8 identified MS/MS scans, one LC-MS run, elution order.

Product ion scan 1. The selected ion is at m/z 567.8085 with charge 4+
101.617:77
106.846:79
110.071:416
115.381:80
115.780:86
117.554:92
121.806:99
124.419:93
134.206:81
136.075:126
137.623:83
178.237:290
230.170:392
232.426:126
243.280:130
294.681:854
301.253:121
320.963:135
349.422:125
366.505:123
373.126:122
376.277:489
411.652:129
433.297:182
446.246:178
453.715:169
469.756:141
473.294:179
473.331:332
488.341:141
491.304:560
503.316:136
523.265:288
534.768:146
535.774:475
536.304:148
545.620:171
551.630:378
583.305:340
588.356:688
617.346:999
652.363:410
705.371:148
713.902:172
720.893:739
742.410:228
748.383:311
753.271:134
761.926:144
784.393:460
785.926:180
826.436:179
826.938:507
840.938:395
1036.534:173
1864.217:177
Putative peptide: SGK(+229.16)DPNHYRPEGLPDK(+229.16), good
Peak annotations:
101.617:77 = ?
106.846:79 = ?
110.071:416 = imm. H
115.381:80 = ?
115.780:86 = ?
117.554:92 = ?
121.806:99 = ?
124.419:93 = ?
134.206:81 = ?
136.075:126 = imm. Y
137.623:83 = ?
178.237:290 = ?
230.170:392 = intact tag
232.426:126 = ?
243.280:130 = ?
294.681:854 = y3++
301.253:121 = ?
320.963:135 = ?
349.422:125 = ?
366.505:123 = ?
373.126:122 = ?
376.277:489 = y1
411.652:129 = ?
433.297:182 = ?
446.246:178 = ?
453.715:169 = ?
469.756:141 = ?
473.294:179 = y2-H2O
473.331:332 = ?
488.341:141 = ?
491.304:560 = y2
503.316:136 = ?
523.265:288 = b12+++
534.768:146 = ?
535.774:475 = ?
536.304:148 = ?
545.620:171 = ?
551.630:378 = ?
583.305:340 = ?
588.356:688 = y3
617.346:999 = b4
652.363:410 = y9++
705.371:148 = ?
713.902:172 = ?
720.893:739 = y10++
742.410:228 = ?
748.383:311 = ?
753.271:134 = ?
761.926:144 = ?
784.393:460 = b12++
785.926:180 = ?
826.436:179 = y12++
826.938:507 = ?
840.938:395 = b13++
1036.534:173 = ?
1864.217:177 = ?

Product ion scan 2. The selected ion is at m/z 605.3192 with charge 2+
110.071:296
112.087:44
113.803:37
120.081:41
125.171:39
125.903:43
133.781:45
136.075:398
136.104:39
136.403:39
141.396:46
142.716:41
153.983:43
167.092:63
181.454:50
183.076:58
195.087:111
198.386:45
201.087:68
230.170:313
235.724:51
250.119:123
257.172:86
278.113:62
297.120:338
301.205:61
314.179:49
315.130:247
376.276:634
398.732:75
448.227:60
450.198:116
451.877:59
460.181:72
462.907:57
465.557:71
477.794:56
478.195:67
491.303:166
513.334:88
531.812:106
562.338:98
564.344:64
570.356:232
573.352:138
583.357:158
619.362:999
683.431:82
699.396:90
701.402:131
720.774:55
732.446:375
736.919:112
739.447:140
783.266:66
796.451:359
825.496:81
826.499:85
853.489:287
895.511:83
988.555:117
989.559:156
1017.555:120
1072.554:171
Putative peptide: EANYIGADK(+229.16), firm
Peak annotations:
110.071:296 = ?
112.087:44 = ?
113.803:37 = ?
120.081:41 = ?
125.171:39 = ?
125.903:43 = ?
133.781:45 = ?
136.075:398 = imm. Y
136.104:39 = ?
136.403:39 = ?
141.396:46 = ?
142.716:41 = ?
153.983:43 = ?
167.092:63 = ?
181.454:50 = ?
183.076:58 = b2-H2O
195.087:111 = ?
198.386:45 = ?
201.087:68 = b2
230.170:313 = intact tag
235.724:51 = ?
250.119:123 = internal NY-CO
257.172:86 = ?
278.113:62 = internal NY
297.120:338 = b3-H2O
301.205:61 = ?
314.179:49 = ?
315.130:247 = b3
376.276:634 = y1
398.732:75 = ?
448.227:60 = ?
450.198:116 = a4
451.877:59 = ?
460.181:72 = b4-H2O
462.907:57 = ?
465.557:71 = ?
477.794:56 = ?
478.195:67 = b4
491.303:166 = y2
513.334:88 = ?
531.812:106 = ?
562.338:98 = y3
564.344:64 = ?
570.356:232 = ?
573.352:138 = ?
583.357:158 = ?
619.362:999 = y4
683.431:82 = ?
699.396:90 = ?
701.402:131 = ?
720.774:55 = ?
732.446:375 = y5
736.919:112 = ?
739.447:140 = ?
783.266:66 = ?
796.451:359 = ?
825.496:81 = ?
826.499:85 = ?
853.489:287 = ?
895.511:83 = y6
988.555:117 = ?
989.559:156 = ?
1017.555:120 = ?
1072.554:171 = ?

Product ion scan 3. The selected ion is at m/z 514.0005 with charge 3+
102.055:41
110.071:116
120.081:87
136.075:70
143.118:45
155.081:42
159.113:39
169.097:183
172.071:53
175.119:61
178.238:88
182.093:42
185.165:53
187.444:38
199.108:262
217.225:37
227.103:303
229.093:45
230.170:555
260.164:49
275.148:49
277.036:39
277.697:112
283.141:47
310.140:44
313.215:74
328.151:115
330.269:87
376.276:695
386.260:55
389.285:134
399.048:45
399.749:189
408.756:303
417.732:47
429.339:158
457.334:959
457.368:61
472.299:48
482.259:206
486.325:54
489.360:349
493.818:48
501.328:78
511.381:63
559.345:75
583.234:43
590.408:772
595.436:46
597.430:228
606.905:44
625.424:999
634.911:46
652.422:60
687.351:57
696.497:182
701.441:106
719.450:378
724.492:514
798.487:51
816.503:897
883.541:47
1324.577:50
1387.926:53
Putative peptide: K(+229.16)VPAVPETLK(+229.16), good; or (+229.16)-KVPAVPETLK(+229.16), speculative
Positional isomers that this scan does not fully resolve.
Peak annotations, assuming the first:
102.055:41 = imm. E
110.071:116 = ?
120.081:87 = ?
136.075:70 = ?
143.118:45 = ?
155.081:42 = ?
159.113:39 = ?
169.097:183 = internal PA
172.071:53 = ?
175.119:61 = ?
178.238:88 = ?
182.093:42 = ?
185.165:53 = ?
187.444:38 = ?
199.108:262 = internal PE-CO
217.225:37 = ?
227.103:303 = internal PE
229.093:45 = ?
230.170:555 = intact tag
260.164:49 = ?
275.148:49 = ?
277.036:39 = ?
277.697:112 = b3++
283.141:47 = ?
310.140:44 = internal PET-H2O
313.215:74 = b4++
328.151:115 = internal PET
330.269:87 = a1
376.276:695 = y1
386.260:55 = ?
389.285:134 = ?
399.048:45 = ?
399.749:189 = y5-H2O++
408.756:303 = y5++
417.732:47 = ?
429.339:158 = a2
457.334:959 = b2
457.368:61 = ?
472.299:48 = ?
482.259:206 = ?
486.325:54 = ?
489.360:349 = y2
493.818:48 = ?
501.328:78 = ?
511.381:63 = ?
559.345:75 = ?
583.234:43 = ?
590.408:772 = y3
595.436:46 = ?
597.430:228 = a4
606.905:44 = ?
625.424:999 = b4
634.911:46 = ?
652.422:60 = ?
687.351:57 = ?
696.497:182 = a5
701.441:106 = y4-H2O
719.450:378 = y4
724.492:514 = b5
798.487:51 = y5-H2O
816.503:897 = y5
883.541:47 = ?
1324.577:50 = ?
1387.926:53 = ?

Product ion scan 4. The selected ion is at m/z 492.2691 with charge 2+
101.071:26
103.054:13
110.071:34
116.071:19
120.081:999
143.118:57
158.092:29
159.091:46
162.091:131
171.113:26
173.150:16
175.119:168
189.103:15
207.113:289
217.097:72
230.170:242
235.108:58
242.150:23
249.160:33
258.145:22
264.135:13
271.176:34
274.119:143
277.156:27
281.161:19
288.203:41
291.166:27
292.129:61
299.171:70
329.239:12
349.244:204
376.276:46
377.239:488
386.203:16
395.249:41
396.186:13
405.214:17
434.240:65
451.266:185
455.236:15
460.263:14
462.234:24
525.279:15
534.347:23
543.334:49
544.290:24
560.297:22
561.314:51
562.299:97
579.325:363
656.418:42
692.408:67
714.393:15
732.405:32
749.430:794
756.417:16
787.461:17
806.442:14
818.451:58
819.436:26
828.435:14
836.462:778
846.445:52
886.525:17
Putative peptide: FSGLQYLR, firm
Peak annotations:
101.071:26 = imm. Q
103.054:13 = ?
110.071:34 = ?
116.071:19 = ?
120.081:999 = imm. F
143.118:57 = internal GL-CO
158.092:29 = y1-NH3
159.091:46 = ?
162.091:131 = ?
171.113:26 = internal GL
173.150:16 = ?
175.119:168 = y1
189.103:15 = ?
207.113:289 = a2
217.097:72 = b2-H2O
230.170:242 = ?
235.108:58 = b2
242.150:23 = internal LQ
249.160:33 = internal YL-CO
258.145:22 = internal SGL
264.135:13 = a3
271.176:34 = y2-NH3
274.119:143 = b3-H2O
277.156:27 = internal YL
281.161:19 = ?
288.203:41 = y2
291.166:27 = ?
292.129:61 = b3
299.171:70 = internal GLQ
329.239:12 = ?
349.244:204 = ?
376.276:46 = ?
377.239:488 = ?
386.203:16 = internal SGLQ
395.249:41 = ?
396.186:13 = ?
405.214:17 = b4
434.240:65 = y3-NH3
451.266:185 = y3
455.236:15 = ?
460.263:14 = ?
462.234:24 = internal GLQY
525.279:15 = ?
534.347:23 = ?
543.334:49 = ?
544.290:24 = ?
560.297:22 = ?
561.314:51 = y4-H2O
562.299:97 = y4-NH3
579.325:363 = y4
656.418:42 = ?
692.408:67 = y5
714.393:15 = ?
732.405:32 = y6-NH3
749.430:794 = y6
756.417:16 = ?
787.461:17 = ?
806.442:14 = ?
818.451:58 = y7-H2O
819.436:26 = y7-NH3
828.435:14 = ?
836.462:778 = y7
846.445:52 = ?
886.525:17 = ?

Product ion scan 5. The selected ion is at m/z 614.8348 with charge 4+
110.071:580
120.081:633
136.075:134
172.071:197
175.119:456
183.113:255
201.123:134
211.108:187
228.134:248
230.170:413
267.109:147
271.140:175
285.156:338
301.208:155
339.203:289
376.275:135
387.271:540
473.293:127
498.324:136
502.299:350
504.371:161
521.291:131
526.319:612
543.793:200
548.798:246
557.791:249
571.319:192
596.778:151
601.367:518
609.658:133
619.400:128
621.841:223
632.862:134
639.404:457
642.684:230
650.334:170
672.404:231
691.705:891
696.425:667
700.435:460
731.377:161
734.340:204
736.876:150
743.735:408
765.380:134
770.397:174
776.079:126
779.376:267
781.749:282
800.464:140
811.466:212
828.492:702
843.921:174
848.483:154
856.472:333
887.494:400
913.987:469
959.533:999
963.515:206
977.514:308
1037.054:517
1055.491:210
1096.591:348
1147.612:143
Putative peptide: INGVFVDK(+229.16)EEHMQVVDLVR, firm
Peak annotations:
110.071:580 = imm. H
120.081:633 = imm. F
136.075:134 = ?
172.071:197 = internal NG
175.119:456 = y1
183.113:255 = ?
201.123:134 = ?
211.108:187 = b2-NH3
228.134:248 = b2
230.170:413 = intact tag
267.109:147 = internal EH
271.140:175 = internal NGV
285.156:338 = b3
301.208:155 = ?
339.203:289 = ?
376.275:135 = ?
387.271:540 = y3
473.293:127 = internal DK(+229.16)
498.324:136 = ?
502.299:350 = y4
504.371:161 = ?
521.291:131 = ?
526.319:612 = ?
543.793:200 = ?
548.798:246 = y9++
557.791:249 = ?
571.319:192 = y12+++
596.778:151 = ?
601.367:518 = y5
609.658:133 = y13+++
619.400:128 = ?
621.841:223 = ?
632.862:134 = ?
639.404:457 = ?
642.684:230 = y14+++
650.334:170 = ?
672.404:231 = ?
691.705:891 = y15+++
696.425:667 = ?
700.435:460 = y6
731.377:161 = internal DK(+229.16)EE
734.340:204 = ?
736.876:150 = ?
743.735:408 = y17+++
765.380:134 = ?
770.397:174 = ?
776.079:126 = ?
779.376:267 = ?
781.749:282 = y18+++
800.464:140 = ?
811.466:212 = y7-NH3
828.492:702 = y7
843.921:174 = ?
848.483:154 = ?
856.472:333 = y12++
887.494:400 = ?
913.987:469 = y13++
959.533:999 = y8
963.515:206 = y14++
977.514:308 = ?
1037.054:517 = y15++
1055.491:210 = ?
1096.591:348 = y9
1147.612:143 = ?

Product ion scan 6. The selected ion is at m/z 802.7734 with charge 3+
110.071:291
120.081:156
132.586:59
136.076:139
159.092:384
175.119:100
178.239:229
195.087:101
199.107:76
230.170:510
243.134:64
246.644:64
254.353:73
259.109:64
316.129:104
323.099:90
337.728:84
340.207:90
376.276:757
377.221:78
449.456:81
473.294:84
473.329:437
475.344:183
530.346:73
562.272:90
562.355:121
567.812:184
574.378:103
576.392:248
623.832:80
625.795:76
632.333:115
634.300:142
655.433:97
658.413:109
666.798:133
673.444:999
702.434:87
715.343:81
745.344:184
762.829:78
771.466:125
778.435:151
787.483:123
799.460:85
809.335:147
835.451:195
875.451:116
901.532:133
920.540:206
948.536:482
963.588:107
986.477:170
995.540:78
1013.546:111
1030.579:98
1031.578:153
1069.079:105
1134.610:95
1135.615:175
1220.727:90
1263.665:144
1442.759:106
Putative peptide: K(+229.16)GFSEGLWEIENNPTVK(+229.16), firm
Peak annotations:
110.071:291 = ?
120.081:156 = imm. F
132.586:59 = ?
136.076:139 = ?
159.092:384 = imm. W
175.119:100 = ?
178.239:229 = ?
195.087:101 = ?
199.107:76 = internal PT
230.170:510 = intact tag
243.134:64 = internal EI
246.644:64 = ?
254.353:73 = ?
259.109:64 = ?
316.129:104 = internal WE
323.099:90 = ?
337.728:84 = ?
340.207:90 = ?
376.276:757 = y1
377.221:78 = ?
449.456:81 = ?
473.294:84 = ?
473.329:437 = ?
475.344:183 = y2
530.346:73 = ?
562.272:90 = ?
562.355:121 = b3
567.812:184 = b8++
574.378:103 = ?
576.392:248 = y3
623.832:80 = ?
625.795:76 = ?
632.333:115 = b9++
634.300:142 = ?
655.433:97 = y4-H2O
658.413:109 = ?
666.798:133 = ?
673.444:999 = y4
702.434:87 = ?
715.343:81 = ?
745.344:184 = ?
762.829:78 = ?
771.466:125 = ?
778.435:151 = b5
787.483:123 = y5
799.460:85 = ?
809.335:147 = ?
835.451:195 = b6
875.451:116 = ?
901.532:133 = y6
920.540:206 = a7
948.536:482 = b7
963.588:107 = ?
986.477:170 = ?
995.540:78 = ?
1013.546:111 = y7-NH3
1030.579:98 = y7
1031.578:153 = ?
1069.079:105 = ?
1134.610:95 = b8
1135.615:175 = ?
1220.727:90 = ?
1263.665:144 = b9
1442.759:106 = ?

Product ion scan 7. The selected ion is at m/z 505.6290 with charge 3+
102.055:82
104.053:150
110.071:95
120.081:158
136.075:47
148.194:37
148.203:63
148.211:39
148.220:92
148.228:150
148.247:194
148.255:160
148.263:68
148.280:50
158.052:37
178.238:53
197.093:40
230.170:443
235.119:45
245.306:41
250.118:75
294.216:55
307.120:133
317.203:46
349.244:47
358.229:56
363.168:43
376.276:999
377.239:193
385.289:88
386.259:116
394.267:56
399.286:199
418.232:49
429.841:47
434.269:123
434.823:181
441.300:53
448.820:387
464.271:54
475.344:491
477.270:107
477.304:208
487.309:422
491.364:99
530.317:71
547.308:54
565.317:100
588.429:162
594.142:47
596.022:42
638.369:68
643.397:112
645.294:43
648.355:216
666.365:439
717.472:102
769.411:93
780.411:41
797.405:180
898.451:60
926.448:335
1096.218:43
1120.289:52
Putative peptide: (+229.16)-SFTTMELVK(+229.16) selected as M+1, firm
Peak annotations:
102.055:82 = imm. E
104.053:150 = imm. M
110.071:95 = ?
120.081:158 = imm. F
136.075:47 = ?
148.194:37 = ?
148.203:63 = ?
148.211:39 = ?
148.220:92 = ?
148.228:150 = ?
148.247:194 = ?
148.255:160 = ?
148.263:68 = ?
148.280:50 = ?
158.052:37 = ?
178.238:53 = ?
197.093:40 = ?
230.170:443 = intact tag
235.119:45 = ?
245.306:41 = ?
250.118:75 = ?
294.216:55 = ?
307.120:133 = ?
317.203:46 = b1
349.244:47 = ?
358.229:56 = ?
363.168:43 = ?
376.276:999 = y1
377.239:193 = ?
385.289:88 = ?
386.259:116 = ?
394.267:56 = ?
399.286:199 = ?
418.232:49 = ?
429.841:47 = ?
434.269:123 = ?
434.823:181 = ?
441.300:53 = ?
448.820:387 = ?
464.271:54 = b2
475.344:491 = y2
477.270:107 = ?
477.304:208 = ?
487.309:422 = ?
491.364:99 = ?
530.317:71 = ?
547.308:54 = b3-H2O
565.317:100 = b3
588.429:162 = y3
594.142:47 = ?
596.022:42 = ?
638.369:68 = a4
643.397:112 = ?
645.294:43 = ?
648.355:216 = b4-H2O
666.365:439 = b4
717.472:102 = y4
769.411:93 = a5
780.411:41 = ?
797.405:180 = b5
898.451:60 = a6
926.448:335 = b6
1096.218:43 = ?
1120.289:52 = ?

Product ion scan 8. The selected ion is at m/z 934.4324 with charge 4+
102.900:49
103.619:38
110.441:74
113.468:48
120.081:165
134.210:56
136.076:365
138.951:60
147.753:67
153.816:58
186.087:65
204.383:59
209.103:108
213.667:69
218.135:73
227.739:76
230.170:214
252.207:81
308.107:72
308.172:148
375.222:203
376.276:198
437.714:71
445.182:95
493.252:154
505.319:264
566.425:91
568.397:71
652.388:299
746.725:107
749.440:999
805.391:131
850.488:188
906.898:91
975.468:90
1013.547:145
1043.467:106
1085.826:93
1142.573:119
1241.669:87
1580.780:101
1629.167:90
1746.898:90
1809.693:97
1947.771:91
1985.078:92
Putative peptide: AHVANPSGASTEC(+57.02)FVTDNADGTYQVEYTPFEK(+229.16), good
Peak annotations:
102.900:49 = ?
103.619:38 = ?
110.441:74 = ?
113.468:48 = ?
120.081:165 = imm. F
134.210:56 = ?
136.076:365 = imm. Y
138.951:60 = ?
147.753:67 = ?
153.816:58 = ?
186.087:65 = internal AN
204.383:59 = ?
209.103:108 = b2
213.667:69 = ?
218.135:73 = ?
227.739:76 = ?
230.170:214 = intact tag
252.207:81 = ?
308.107:72 = internal C(+57.02)F
308.172:148 = b3
375.222:203 = y4++
376.276:198 = y1
437.714:71 = b10-H2O++
445.182:95 = ?
493.252:154 = b5
505.319:264 = y2
566.425:91 = ?
568.397:71 = ?
652.388:299 = y3
746.725:107 = ?
749.440:999 = y4
805.391:131 = b9
850.488:188 = y5
906.898:91 = ?
975.468:90 = b11-H2O
1013.547:145 = y6
1043.467:106 = ?
1085.826:93 = ?
1142.573:119 = ?
1241.669:87 = y8
1580.780:101 = ?
1629.167:90 = ?
1746.898:90 = ?
1809.693:97 = ?
1947.771:91 = ?
1985.078:92 = ?

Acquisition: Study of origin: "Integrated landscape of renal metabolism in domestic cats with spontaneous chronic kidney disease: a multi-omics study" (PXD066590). Derived from Felis catus. Sample conditions: material: kidney medulla. Enzymatic digestion was performed using trypsin. Instrument: Orbitrap Fusion Lumos.